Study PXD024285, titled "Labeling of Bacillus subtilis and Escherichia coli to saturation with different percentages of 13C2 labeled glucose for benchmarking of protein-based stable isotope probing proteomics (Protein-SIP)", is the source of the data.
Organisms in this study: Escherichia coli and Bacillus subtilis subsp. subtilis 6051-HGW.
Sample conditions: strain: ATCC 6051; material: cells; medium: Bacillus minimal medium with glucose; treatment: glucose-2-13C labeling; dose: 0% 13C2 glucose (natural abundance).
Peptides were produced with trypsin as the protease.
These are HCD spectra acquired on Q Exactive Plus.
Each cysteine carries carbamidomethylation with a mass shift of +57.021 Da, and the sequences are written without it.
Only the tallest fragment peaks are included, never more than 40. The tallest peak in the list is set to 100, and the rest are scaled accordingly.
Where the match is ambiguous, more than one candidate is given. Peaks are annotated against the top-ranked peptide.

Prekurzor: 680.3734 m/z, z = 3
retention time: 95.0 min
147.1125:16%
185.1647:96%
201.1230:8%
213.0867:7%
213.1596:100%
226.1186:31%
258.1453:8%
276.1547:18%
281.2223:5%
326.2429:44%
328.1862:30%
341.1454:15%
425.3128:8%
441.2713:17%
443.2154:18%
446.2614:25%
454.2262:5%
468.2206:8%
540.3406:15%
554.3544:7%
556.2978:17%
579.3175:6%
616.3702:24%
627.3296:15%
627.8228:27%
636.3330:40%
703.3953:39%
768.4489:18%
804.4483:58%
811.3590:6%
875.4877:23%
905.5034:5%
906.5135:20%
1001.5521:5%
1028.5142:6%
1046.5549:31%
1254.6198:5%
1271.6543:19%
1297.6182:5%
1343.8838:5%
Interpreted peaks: 147.1125: y1 +K; 276.1547: y2 +E; 446.2614: y4 +GI; 616.3702: y6 +GL; 703.3953: y7 +S; 804.4483: y8 +T; 875.4877: y9 +A; 1046.5549: y11 +GN; 1271.6543: y13 +PQ; 636.3330: y13(2+); 213.1596: b2 +VL; 326.2429: b3 +L; 425.3128: b4 +V; 540.3406: b5 +D; 768.4489: b7 +ID; 258.1453: y2-H2O; 1254.6198: y13-NH3; 627.3296: y13-H2O(2+); 627.8228: y13-NH3(2+); 185.1647: a2; 213.0867: internal-DP; 226.1186: internal-PQ; 328.1862: internal-LVD; 341.1454: internal-DPQ; 441.2713: internal-LLVD; 443.2154: internal-VDID; 454.2262: internal-IDPQ; 468.2206: internal-PQGNA
Proposed peptides: {"VLLVDIDPQGNATSGLGIEK": "99%"}
Elemental formula: C89H151N23O31
Calculated mass: 2038.0946 Da
Mass error: +1.8 ppm
Explained intensity: 89%
Source protein: Sporulation initiation inhibitor protein Soj (soj, P37522)
Position in protein: 34-53